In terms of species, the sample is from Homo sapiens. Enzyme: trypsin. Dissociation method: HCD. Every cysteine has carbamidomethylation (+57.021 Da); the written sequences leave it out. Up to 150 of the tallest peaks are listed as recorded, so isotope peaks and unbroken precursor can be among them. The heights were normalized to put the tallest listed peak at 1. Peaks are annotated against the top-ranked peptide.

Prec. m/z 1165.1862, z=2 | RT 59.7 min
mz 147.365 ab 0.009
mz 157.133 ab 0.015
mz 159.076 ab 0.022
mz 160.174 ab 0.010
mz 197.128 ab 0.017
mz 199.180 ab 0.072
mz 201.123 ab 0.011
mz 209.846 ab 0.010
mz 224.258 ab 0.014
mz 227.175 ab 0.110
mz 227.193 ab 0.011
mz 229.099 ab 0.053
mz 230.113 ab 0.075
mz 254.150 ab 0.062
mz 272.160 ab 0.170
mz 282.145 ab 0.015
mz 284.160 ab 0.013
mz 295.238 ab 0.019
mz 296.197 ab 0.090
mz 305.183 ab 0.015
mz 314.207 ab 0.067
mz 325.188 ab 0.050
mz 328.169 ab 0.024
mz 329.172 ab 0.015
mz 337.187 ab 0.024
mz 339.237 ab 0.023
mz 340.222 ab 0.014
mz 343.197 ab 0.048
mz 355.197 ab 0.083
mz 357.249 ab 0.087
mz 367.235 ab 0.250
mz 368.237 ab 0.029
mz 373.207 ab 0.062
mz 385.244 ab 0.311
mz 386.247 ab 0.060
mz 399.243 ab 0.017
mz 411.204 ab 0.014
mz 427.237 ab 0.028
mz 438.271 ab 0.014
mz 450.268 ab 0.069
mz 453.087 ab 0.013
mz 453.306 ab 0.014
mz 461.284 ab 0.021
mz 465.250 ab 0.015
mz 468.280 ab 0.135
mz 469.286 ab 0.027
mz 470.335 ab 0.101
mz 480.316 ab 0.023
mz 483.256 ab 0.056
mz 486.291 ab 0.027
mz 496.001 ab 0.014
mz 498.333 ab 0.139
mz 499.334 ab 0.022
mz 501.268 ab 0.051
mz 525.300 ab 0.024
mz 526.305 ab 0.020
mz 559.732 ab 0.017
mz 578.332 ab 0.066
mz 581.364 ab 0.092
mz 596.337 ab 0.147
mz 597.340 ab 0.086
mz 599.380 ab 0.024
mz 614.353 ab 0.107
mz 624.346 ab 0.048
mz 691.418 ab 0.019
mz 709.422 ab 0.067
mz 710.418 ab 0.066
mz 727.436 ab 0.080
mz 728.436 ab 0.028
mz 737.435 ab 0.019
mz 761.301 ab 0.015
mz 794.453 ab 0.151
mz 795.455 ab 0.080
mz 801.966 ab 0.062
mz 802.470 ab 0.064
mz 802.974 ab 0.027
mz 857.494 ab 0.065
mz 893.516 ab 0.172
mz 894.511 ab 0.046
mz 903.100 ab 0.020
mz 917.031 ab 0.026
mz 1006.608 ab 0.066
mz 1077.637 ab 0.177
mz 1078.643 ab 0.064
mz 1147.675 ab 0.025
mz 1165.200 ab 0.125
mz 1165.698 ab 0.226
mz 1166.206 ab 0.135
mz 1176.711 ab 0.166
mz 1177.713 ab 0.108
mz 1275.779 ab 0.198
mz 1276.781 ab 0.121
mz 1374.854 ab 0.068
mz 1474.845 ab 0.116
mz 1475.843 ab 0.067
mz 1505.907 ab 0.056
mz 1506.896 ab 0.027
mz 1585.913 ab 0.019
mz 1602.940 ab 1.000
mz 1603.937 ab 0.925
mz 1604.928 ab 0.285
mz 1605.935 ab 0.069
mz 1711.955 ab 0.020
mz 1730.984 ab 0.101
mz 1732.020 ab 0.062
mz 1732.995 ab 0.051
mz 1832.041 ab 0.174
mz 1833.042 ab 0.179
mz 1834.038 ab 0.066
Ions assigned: 305.18 y3 | 461.28 y4 | 624.35 y5 | 737.44 y6 | 794.45 y7 | 893.52 y8 | 1006.61 y9 | 1077.64 y10 | 1176.71 y11 | 1275.78 y12 | 1374.85 y13 | 1505.91 y14 | 1602.94 y15 | 801.97 y15 2+ | 1730.98 y16 | 1832.04 y17 | 227.18 b2 | 314.21 b3 | 385.24 b4 | 498.33 b5 | 599.38 b6 | 727.44 b7 | 1585.91 y15-NH3 | 857.49 y16-NH3 2+ | 296.20 b3-H2O | 367.24 b4-H2O | 480.32 b5-H2O | 581.36 b6-H2O | 709.42 b7-H2O | 199.18 a2 | 357.25 a4 | 470.34 a5 | 159.08 int(SA) | 201.12 int(LS) | 229.10 int(PM) | 230.11 int(TQ) | 254.15 int(LSA-H2O) | 272.16 int(LSA) | 325.19 int(ITQ-H2O) | 328.17 int(PMV) | 343.20 int(ITQ) | 373.21 int(SAIT) | 427.24 int(PMVV) | 526.31 int(PMVVV) | 597.34 int(PMVVVA) | 368.24 b4-H2O M+1 | 386.25 b4 M+1 | 499.33 b5 M+1 | 728.44 b7 M+1 | 795.46 y7 M+1 | 802.47 y15 2+ M+1 | 802.97 y15 2+ M+2 | 1078.64 y10 M+1 | 1177.71 y11 M+1 | 1276.78 y12 M+1 | 1603.94 y15 M+1 | 1604.93 y15 M+2 | 1605.94 y15 M+3 | 1833.04 y17 M+1 | 1834.04 y17 M+2
Suggested sequence: ILSAITQPMVVVAIVGLYRTGK 99%
Modifications: none; Monoisotopic mass: 2328.3603 Da; Explained intensity: 76%; Bond coverage: 18 of 21; Protein match: Guanylate-binding protein 1 (GBP1, P32455); Location: 30-51; Organism: Homo sapiens